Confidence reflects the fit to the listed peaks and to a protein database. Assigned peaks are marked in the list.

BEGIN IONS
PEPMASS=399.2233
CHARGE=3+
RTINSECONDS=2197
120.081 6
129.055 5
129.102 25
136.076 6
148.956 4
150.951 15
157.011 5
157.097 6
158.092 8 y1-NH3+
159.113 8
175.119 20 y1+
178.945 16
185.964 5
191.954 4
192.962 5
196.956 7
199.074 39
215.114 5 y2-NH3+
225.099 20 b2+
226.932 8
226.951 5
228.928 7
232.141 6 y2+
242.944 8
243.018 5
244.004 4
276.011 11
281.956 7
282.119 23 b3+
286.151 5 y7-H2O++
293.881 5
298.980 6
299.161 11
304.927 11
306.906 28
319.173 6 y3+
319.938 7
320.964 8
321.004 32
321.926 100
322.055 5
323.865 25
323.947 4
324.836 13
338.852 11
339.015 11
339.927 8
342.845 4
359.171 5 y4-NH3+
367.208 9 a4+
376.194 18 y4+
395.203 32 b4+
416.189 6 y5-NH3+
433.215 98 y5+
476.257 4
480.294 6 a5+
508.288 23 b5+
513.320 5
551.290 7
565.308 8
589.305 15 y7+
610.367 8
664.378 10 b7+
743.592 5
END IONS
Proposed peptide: SHGLLVGVGGSGR
Assignment confidence: very high
Molecular formula: C50H86N18O16
Theoretical neutral mass: 1194.6469 Da
Precursor mass error: +1.0 ppm
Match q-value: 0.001
Source protein: Dynein axonemal heavy chain 7 (PTSG_07966, F2UGU8)
Residues the ladder does not order: S1-H2

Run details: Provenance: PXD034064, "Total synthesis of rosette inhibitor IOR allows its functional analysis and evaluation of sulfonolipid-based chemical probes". Proteins were cut into peptides with trypsin.